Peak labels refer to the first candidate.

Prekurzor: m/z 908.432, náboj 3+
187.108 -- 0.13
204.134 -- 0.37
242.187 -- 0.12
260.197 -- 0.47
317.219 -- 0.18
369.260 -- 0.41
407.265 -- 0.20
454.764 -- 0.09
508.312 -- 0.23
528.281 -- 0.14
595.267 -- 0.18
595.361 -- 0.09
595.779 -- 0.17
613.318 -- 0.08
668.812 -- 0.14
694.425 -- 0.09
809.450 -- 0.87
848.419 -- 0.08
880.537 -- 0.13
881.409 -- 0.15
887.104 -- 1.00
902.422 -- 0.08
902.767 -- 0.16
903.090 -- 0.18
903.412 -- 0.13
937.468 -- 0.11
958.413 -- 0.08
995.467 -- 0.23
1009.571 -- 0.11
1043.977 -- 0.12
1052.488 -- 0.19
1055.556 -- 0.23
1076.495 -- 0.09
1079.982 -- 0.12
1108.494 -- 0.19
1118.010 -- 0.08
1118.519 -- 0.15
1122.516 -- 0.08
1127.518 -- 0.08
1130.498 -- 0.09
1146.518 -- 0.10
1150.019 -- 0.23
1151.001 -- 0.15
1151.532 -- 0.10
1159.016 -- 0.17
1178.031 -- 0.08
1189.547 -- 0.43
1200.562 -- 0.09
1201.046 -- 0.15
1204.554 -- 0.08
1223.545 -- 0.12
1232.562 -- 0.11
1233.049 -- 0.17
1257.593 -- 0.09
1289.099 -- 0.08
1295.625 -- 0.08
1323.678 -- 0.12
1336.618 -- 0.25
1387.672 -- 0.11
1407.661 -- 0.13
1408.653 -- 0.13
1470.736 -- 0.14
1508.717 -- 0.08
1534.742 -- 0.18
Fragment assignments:
204.134	y3++
242.187	y2-H2O
260.197	y2
369.260	b3
407.265	y3
454.764	b8++
508.312	y4
528.281	b9++
595.361	b5
668.812	y10++
694.425	b6
809.450	b7
887.104	p-CH4SO+++
902.422	p-H2O+++
902.767	p-NH3+++
937.468	y7
1043.977	b17++
1052.488	y8
1055.556	b9
1108.494	b18++
1150.019	b19-H2O++
1159.016	b19++
1178.031	y19++
1189.547	y9
1223.545	b20-H2O++
1232.562	b20++
1289.099	b21++
1323.678	b12-CH4SO
1336.618	y10
1387.672	b12
1407.661	y11
1408.653	y11 isotope
1470.736	b13-CH4SO
1508.717	y12
1534.742	b13
Ranking:
1. LVRPEVDVM[+15.9949]C[+57.0215]TAFHDNE[+57.0215]ETFLK: possible, 50%
2. LVRPEVDVM[+15.9949]C[+57.0215]TAFHDNEE[+57.0215]TFLK: unlikely, 15%
3. LVRPEVDVM[+15.9949]C[+57.0215]TAFH[+57.0215]DNEETFLK: unlikely, 5%
The peaks do not settle the modification site.
Precursor neutral mass: 2722.274 Da

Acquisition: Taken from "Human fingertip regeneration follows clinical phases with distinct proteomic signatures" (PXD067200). The biological material was derived from Homo sapiens. Experimental condition: material: wound fluid; clinical group: fingertip amputation wound; treatment: silicone finger cap. Digested with trypsin. Analysis was carried out on Q Exactive HF.